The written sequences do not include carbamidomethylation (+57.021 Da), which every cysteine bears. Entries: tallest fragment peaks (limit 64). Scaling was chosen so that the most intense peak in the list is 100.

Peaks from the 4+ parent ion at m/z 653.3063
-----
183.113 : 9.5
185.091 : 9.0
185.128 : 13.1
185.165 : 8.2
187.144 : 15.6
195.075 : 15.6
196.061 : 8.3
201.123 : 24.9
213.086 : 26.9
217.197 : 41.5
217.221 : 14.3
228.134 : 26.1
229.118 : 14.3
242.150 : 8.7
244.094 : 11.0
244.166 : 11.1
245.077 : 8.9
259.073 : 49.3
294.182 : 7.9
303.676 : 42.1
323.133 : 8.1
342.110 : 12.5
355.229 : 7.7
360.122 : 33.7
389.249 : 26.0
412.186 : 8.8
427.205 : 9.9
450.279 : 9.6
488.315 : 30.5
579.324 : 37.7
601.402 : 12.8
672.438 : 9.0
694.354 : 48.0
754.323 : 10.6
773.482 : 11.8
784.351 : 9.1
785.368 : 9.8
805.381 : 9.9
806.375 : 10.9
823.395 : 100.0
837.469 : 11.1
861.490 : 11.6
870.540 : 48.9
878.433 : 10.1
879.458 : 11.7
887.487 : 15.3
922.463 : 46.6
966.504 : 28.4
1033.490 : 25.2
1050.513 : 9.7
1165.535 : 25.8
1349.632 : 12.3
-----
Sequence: EM[Oxidation]TLNDGHTFVALDQVEDEFKR (fairly high)
Chemical formula: C112H172N30O40S | Bonds covered: 7 of 21 | Source protein: Threonine--tRNA ligase (thrS, Q8DT12) | Observed mass: 2609.196 Da
Labelled peaks: 450.279: y3 | 579.324: y4 | 694.354: y5 | 823.395: y6 | 922.463: y7 | 1050.513: y8 | 1165.535: y9 | 805.381: y6-18 | 806.375: y6-17 | 1033.490: y8-17 | 213.086: b2-64 | 259.073: b2-18 | 360.122: b3-18

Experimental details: The sample analysed here came from Streptococcus mutans serotype C. Sample conditions: material: cytoplasmic membrane; medium: Terleckyj defined medium; genotype: wild type. Digest: trypsin. Spectra were acquired on Q Exactive HF.